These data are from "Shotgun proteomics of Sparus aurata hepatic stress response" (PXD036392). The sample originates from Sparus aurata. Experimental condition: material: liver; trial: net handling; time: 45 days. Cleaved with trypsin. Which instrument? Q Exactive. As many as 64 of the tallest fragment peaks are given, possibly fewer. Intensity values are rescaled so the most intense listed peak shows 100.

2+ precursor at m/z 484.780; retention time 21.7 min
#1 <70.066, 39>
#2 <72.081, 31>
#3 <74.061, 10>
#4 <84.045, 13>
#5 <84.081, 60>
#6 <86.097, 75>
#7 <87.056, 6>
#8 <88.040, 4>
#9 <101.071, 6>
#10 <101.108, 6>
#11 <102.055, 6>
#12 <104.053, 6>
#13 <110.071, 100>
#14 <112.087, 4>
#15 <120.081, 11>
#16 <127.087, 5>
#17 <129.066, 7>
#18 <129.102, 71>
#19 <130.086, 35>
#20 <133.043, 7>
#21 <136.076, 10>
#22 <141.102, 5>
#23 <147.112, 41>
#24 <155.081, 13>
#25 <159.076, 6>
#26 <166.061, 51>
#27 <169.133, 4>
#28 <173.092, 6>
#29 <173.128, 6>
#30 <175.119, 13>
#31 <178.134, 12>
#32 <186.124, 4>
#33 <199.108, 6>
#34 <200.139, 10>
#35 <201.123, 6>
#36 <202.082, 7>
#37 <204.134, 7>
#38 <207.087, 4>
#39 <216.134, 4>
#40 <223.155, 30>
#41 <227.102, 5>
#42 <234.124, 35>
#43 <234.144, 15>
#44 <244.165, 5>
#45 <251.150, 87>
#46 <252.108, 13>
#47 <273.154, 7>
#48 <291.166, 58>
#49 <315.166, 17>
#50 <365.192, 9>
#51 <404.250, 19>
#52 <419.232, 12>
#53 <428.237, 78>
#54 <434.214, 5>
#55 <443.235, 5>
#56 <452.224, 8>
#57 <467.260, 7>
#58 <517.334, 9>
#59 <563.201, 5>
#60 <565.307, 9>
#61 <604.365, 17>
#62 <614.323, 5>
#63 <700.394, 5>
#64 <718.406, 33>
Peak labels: 147.112 y1, 234.144 y2, 291.166 y3, 404.250 y4, 517.334 y5, 604.365 y6, 718.406 y7, 428.237 y8²⁺, 251.150 b2, 365.192 b3, 452.224 b4, 565.307 b5, 129.102 y1-H2O, 130.086 y1-NH3, 216.134 y2-H2O, 273.154 y3-H2O, 700.394 y7-H2O, 419.232 y8-H2O²⁺, 434.214 b4-H2O, 223.155 a2, 173.128 int(SL-CO), 201.123 int(SL), 202.082 int(NS), 252.108 int(HN), 315.166 int(NSL), 84.081 imm. K-NH3, 86.097 imm. L/I, 87.056 imm. N, 101.108 imm. K, 110.071 imm. H
Candidate: LHNSLIGSK 99%
Matched intensity: 70% | Backbone bonds with an ion: 8 of 8 | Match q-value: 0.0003 | Neutral mass: 967.545 Da | Stretches of unproven order: none